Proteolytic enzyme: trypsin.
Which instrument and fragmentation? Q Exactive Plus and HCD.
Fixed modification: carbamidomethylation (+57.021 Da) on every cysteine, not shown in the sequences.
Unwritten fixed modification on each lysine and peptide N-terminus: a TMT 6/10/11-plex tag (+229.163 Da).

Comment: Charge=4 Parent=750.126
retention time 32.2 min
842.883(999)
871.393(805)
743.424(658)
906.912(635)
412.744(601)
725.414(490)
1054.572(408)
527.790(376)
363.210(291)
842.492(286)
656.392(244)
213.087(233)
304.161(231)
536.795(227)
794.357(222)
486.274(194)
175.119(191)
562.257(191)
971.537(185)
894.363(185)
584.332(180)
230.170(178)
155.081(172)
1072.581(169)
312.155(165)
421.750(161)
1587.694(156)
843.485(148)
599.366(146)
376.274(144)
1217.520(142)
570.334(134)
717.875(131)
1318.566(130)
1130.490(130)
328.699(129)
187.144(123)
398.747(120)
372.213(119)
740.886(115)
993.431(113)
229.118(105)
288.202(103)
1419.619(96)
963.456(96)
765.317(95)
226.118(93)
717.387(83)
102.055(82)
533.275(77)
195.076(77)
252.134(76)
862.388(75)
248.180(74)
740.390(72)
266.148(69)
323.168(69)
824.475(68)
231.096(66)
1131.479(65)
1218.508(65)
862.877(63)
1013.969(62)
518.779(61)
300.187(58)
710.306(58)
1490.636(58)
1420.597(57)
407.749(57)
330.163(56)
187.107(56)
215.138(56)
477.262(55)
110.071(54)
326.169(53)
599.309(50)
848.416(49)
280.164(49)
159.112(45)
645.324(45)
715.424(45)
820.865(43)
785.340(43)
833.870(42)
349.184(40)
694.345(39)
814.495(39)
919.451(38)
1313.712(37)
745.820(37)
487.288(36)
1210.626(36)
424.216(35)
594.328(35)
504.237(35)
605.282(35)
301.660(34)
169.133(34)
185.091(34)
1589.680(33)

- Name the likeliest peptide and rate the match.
  AANLGSVETIAGPPATTSHVECTAEER
Confidence: high, 99%
Close rivals: none in contention

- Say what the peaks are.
  - 842.883: y15++
- 871.393: y16++
- 743.424: b6
- 906.912: y17++
- 725.414: b6-H2O
- 1054.572: b9-H2O
- 842.492: b7
- 656.392: b5
- 213.087: int(ET-H2O)
- 304.161: y2
- 794.357: y14++
- 175.119: y1
- 562.257: y15+++
- 971.537: b8
- 894.363: y7
- 230.170: tag ion
- 155.081: int(GP)
- 1072.581: b9
- 312.155: int(VET-H2O)
- 1587.694: y14
- 599.366: b4
- 1217.520: y10
- 1318.566: y11
- 1130.490: y9
- 187.144: int(TI-CO)
- 993.431: y8
- 229.118: int(VE)
- 1419.619: y12
- 963.456: y18++
- 765.317: y6
- 226.118: int(AGP)
- 102.055: imm(E)
- 252.134: int(GPP)
- 862.388: y16-H2O++
- 266.148: int(PPA)
- 323.168: int(AGPP)
- 824.475: b7-H2O
- 231.096: int(ET)
- 862.877: y16-NH3++
- 1013.969: y19++
- 710.306: y12++
- 1490.636: y13
- 330.163: int(VET)
- 187.107: int(SV)
- 215.138: int(TI)
- 110.071: imm(H)
- 159.112: int(SV-CO)
- 715.424: a6
- 833.870: y15-H2O++
- 814.495: a7
- 1313.712: b12
- 745.820: y13++
- 504.237: y4
- 605.282: y5

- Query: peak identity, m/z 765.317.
  Peak at m/z 765.317, assigned y6: the last 6 residues (CTAEER), charge 1+.